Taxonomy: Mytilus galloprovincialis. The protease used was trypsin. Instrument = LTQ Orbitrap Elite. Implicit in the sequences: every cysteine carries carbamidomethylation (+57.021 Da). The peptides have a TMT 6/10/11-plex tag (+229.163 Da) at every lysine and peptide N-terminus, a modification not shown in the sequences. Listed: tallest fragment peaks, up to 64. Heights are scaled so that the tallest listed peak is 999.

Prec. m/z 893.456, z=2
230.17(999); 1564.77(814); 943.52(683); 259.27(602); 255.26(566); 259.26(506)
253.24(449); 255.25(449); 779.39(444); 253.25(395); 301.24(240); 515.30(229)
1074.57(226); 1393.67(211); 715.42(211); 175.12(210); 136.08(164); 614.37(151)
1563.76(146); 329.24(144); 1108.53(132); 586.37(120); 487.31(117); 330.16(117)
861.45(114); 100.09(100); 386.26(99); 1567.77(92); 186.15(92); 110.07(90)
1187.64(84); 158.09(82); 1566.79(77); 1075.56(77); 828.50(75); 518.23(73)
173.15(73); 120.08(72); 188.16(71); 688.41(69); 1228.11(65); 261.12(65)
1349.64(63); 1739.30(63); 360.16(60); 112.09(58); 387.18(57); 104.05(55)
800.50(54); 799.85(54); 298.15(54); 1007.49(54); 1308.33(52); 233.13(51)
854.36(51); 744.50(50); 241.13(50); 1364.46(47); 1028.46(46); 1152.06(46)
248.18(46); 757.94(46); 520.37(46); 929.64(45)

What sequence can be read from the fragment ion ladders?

With a charge of 2+, the precursor at m/z 893.456 amounts to 1784.897 Da as a neutral molecule.

b series from the N-terminal end, starting value H+ (1.007):
b1 329.24: +328.23 = V with the terminal +229.16
b2 386.26: +57.02 = G
b3 515.30: +129.04 = E
b4 614.37: +99.07 = V
b5 715.42: +101.05 = T
b6 828.50: +113.08 = L/I
b7 943.52: +115.02 = D
b8 1074.57: +131.05 = M
b9 1187.64: +113.07 = L/I
Last b -> MH+ - H2O (whole peptide): 580.25 = a stretch of undetermined residues

Partial sequence: VGEVTLDML<gap 580.25>. L = Leu or Ile.

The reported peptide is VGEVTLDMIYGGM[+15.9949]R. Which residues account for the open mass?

580.25 = YGGM[+15.9949]R (calculated 580.243)
Calculated mass 1784.900 Da; observed 1784.897 Da.

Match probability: 98%
Peak assignments: {"230.17": "cleaved tag", "943.52": "b7", "779.39": "y7-64", "301.24": "a1", "515.30": "b3", "1074.57": "b8", "1393.67": "y13-64", "715.42": "b5", "175.12": "y1", "136.08": "imm Y", "614.37": "b4", "329.24": "b1", "586.37": "a4", "487.31": "a3", "330.16": "EVT internal", "861.45": "precursor-64^2", "386.26": "b2", "1187.64": "b9", "158.09": "y1-17", "828.50": "b6", "360.16": "LDM internal", "112.09": "imm R-17", "387.18": "GEVT internal", "104.05": "imm M", "800.50": "a6", "1007.49": "y9-64"}